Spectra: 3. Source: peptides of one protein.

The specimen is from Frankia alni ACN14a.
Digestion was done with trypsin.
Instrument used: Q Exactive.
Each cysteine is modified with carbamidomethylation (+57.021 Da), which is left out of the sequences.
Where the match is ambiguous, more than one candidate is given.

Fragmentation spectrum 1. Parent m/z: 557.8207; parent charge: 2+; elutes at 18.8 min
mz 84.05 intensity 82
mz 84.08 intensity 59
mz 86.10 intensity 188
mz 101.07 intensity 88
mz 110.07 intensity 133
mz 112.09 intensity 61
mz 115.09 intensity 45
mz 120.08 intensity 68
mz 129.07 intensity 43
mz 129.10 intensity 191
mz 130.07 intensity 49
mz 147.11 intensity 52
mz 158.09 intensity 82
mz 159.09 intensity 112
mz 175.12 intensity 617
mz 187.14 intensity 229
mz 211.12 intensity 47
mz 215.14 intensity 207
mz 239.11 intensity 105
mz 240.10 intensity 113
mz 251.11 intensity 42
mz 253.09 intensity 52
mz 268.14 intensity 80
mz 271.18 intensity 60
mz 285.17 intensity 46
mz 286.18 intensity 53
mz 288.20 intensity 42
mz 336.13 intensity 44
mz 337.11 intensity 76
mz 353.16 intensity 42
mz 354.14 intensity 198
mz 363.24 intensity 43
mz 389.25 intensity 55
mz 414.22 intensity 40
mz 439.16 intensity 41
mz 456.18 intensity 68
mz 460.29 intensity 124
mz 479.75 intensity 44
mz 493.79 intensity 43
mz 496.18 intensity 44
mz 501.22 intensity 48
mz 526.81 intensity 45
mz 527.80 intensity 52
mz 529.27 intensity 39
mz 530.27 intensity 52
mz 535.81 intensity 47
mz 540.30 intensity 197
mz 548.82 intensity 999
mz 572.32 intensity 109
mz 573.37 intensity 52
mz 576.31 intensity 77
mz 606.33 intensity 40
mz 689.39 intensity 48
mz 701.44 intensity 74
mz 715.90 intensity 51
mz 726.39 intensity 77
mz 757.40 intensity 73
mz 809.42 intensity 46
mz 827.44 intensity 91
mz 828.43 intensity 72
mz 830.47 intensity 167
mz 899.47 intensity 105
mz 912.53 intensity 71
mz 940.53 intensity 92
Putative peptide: QREQLATLR, 0.99
Fragment matches:
- 548.82: precursor-H2O++
- 175.12: y(1)+
- 86.10: immonium L/I
- 830.47: y(7)+
- 460.29: y(4)+
- 940.53: b(8)+
- 827.44: b(7)+
- 101.07: a(1)+
- 158.09: y(1)-NH3+
- 84.05: immonium E-H2O
- 268.14: b(2)-NH3+
- 726.39: b(6)+
- 701.44: y(6)+
- 912.53: a(8)+
- 112.09: immonium R-NH3
- 271.18: y(2)-NH3+
- 389.25: y(3)+
- 573.37: y(5)+
- 809.42: b(7)-H2O+
- 285.17: b(2)+
- 493.79: y(8)++
- 288.20: y(2)+
- 414.22: b(3)+
Further peaks fit a co-eluting peptide: TIAAGQPGSGVR [z=2] - b(2)+ 215.14, b(3)+ 286.18, y(6)+ 572.32, y(8)+ 757.40, y(9)+ 828.43, y(10)+ 899.47

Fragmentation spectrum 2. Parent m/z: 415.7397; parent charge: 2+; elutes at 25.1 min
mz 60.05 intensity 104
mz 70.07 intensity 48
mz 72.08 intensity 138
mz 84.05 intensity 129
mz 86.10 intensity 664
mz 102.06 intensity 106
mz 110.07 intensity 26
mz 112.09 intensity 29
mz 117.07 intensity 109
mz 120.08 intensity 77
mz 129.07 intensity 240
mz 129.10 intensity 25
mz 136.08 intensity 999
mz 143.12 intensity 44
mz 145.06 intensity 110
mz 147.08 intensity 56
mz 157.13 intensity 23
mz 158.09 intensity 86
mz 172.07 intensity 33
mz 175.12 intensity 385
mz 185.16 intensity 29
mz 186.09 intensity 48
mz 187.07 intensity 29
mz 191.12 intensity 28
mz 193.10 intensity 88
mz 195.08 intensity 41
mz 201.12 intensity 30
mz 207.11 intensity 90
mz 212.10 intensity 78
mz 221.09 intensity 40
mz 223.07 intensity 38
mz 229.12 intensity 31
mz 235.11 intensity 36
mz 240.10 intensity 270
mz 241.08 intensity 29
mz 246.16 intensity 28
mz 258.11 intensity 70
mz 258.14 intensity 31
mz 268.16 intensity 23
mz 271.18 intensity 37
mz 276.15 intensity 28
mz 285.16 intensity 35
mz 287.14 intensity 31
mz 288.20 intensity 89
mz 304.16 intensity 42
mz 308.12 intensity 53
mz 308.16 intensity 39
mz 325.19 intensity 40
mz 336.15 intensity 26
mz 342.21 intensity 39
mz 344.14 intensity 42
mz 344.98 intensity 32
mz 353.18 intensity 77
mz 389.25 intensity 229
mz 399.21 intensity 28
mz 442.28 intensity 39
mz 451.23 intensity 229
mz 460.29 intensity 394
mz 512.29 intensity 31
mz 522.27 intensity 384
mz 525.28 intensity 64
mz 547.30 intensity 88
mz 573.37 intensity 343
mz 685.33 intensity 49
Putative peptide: EQLATLR, 0.99
Fragment matches:
- 86.10: immonium L/I
- 460.29: y(4)+
- 175.12: y(1)+
- 573.37: y(5)+
- 240.10: b(2)-H2O+
- 389.25: y(3)+
- 84.05: immonium E-H2O
- 102.06: a(1)+
- 288.20: y(2)+
- 158.09: y(1)-NH3+
- 353.18: b(3)-H2O+
- 258.11: b(2)+
- 342.21: y(6)-H2O++
- 442.28: y(4)-H2O+
- 271.18: y(2)-NH3+
- 112.09: immonium R-NH3
- 241.08: b(2)-NH3+
Further peaks fit a co-eluting peptide: SGYAFER [z=2] - b(2)+ 145.06, y(2)+ 304.16, b(3)+ 308.12, y(3)+ 451.23, y(4)+ 522.27, y(5)+ 685.33

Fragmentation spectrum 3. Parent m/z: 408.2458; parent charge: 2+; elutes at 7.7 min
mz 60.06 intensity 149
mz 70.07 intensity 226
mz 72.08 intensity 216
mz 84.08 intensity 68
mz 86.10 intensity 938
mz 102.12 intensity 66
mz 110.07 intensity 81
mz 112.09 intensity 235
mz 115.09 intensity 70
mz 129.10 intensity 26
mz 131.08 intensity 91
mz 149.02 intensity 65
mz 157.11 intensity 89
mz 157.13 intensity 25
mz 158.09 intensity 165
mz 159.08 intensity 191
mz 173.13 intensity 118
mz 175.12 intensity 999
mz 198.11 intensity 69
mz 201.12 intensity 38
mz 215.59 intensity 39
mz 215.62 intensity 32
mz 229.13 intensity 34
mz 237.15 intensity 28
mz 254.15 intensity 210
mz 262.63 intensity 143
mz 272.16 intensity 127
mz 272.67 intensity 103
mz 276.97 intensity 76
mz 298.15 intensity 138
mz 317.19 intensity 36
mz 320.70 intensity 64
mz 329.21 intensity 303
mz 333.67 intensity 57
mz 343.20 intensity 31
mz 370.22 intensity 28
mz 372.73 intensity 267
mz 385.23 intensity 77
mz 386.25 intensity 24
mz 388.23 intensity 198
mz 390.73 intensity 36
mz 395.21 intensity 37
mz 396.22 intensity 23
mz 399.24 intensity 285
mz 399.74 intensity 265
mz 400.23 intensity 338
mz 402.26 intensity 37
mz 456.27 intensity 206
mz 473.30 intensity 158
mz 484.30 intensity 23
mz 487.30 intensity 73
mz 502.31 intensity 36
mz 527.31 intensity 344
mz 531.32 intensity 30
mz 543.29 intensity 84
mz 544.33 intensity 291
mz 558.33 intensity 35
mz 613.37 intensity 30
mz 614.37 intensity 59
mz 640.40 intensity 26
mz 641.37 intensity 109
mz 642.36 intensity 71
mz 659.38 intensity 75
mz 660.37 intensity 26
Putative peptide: ASIAAARR, 0.99
Fragment matches:
- 175.12: y(1)+
- 86.10: immonium L/I
- 527.31: y(5)-NH3+
- 329.21: y(6)++
- 544.33: y(5)+
- 399.24: precursor-H2O++
- 372.73: y(7)++
- 399.74: precursor-NH3++
- 112.09: immonium R-NH3
- 254.15: b(3)-H2O+
- 456.27: y(4)-NH3+
- 159.08: b(2)+
- 158.09: y(1)-NH3+
- 473.30: y(4)+
- 272.16: b(3)+
- 173.13: internal-SI-CO
- 641.37: b(7)+
- 272.67: y(5)++
- 131.08: a(2)+
- 157.11: y(1)-H2O+
- 385.23: y(3)-NH3+
- 320.70: y(6)-NH3++
- 201.12: internal-SI
- 402.26: y(3)+
- 343.20: b(4)+
- 237.15: y(4)++
- 370.22: internal-AAAR
- 396.22: b(5)-H2O+

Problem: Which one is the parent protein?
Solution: Non-homologous end joining protein Ku (ku, Q0RCZ8).

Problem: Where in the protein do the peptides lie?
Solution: QREQLATLR (144-152), EQLATLR (146-152), ASIAAARR (249-256).

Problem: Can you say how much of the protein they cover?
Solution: 17 of 370 residues; coverage 5%.